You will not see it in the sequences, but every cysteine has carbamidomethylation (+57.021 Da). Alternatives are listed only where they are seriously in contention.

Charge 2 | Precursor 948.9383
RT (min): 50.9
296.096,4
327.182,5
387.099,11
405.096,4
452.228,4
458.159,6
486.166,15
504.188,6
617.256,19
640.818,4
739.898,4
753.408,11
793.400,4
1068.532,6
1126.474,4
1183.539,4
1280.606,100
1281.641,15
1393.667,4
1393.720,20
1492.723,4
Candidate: ECDVLPDDTVSTLYNR, probability 90%
PTMs: only the fixed ones
Molecular formula: C79H125N21O31S
Calculated monoisotopic mass: 1895.8571 Da
Share of listed intensity explained: 73%
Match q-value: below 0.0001
Protein match: Cytosolic 10-formyltetrahydrofolate dehydrogenase (Aldh1l1, Q8R0Y6)
Residues: 151-166
Organism: Mus musculus
Annotated peaks:
| m/z | ion |
|---|---|
| 452.228 | y3 |
| 1068.532 | y9 |
| 1183.539 | y10 |
| 1280.606 | y11 |
| 640.818 | y11^2 |
| 1393.720 | y12 |
| 617.256 | b5 |
| 387.099 | b3-H2O |
| 486.166 | b4-H2O |
| 1126.474 | b10-H2O |

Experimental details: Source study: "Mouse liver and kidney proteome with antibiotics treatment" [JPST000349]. The sample derives from Mus musculus. Proteins were cut into peptides with trypsin. Mass spectrometer used: TripleTOF 5600.